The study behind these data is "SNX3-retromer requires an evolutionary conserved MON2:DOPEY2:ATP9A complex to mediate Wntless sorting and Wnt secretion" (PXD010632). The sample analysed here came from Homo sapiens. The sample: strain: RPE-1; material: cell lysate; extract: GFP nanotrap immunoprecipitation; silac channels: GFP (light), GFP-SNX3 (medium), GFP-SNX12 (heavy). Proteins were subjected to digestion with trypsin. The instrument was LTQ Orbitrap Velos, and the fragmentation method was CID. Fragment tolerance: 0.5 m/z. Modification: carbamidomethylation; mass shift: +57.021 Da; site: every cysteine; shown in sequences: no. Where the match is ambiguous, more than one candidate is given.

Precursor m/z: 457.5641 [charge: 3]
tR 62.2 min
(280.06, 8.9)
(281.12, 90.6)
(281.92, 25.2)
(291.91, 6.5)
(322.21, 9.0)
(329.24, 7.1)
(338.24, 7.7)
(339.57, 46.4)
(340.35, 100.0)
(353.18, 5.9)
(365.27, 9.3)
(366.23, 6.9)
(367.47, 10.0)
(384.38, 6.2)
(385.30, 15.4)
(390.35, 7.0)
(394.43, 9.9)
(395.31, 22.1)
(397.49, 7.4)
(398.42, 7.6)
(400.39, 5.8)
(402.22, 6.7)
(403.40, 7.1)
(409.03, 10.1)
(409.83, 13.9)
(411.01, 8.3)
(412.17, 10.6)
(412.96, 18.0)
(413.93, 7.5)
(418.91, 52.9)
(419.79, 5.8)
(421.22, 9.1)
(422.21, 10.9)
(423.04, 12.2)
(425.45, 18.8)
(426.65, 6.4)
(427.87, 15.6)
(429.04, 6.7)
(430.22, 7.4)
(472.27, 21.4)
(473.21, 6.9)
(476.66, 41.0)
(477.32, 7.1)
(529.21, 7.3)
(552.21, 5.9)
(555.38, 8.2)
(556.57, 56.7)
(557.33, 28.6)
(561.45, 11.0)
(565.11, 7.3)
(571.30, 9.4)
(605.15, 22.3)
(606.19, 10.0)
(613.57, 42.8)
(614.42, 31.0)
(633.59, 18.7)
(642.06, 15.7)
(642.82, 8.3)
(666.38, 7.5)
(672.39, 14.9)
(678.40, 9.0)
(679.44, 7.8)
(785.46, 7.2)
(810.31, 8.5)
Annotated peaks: {"y4^2+": 281.12, "y6^2+": 395.31, "y7^2+": 476.66, "y8^2+": 556.57, "y9^2+": 613.57, "y10^2+": 642.06, "b4": 418.91, "b7": 810.31, "b4 isotope": 419.79}
Match: SGNCYLDIR(+10.01)PR(+10.01) (confidence 99%)
Modifications: a heavy SILAC label on R9 and a heavy SILAC label on R11
Calculated mass: 1369.6676 Da
Error: +2.1 ppm
Intensity explained: 32%
Bond coverage: 6 of 10
Protein match: Fibrillin-1 (FBN1, P35555)
Residues: 1531-1541
Order taken from the database: L6-D7, I8-R11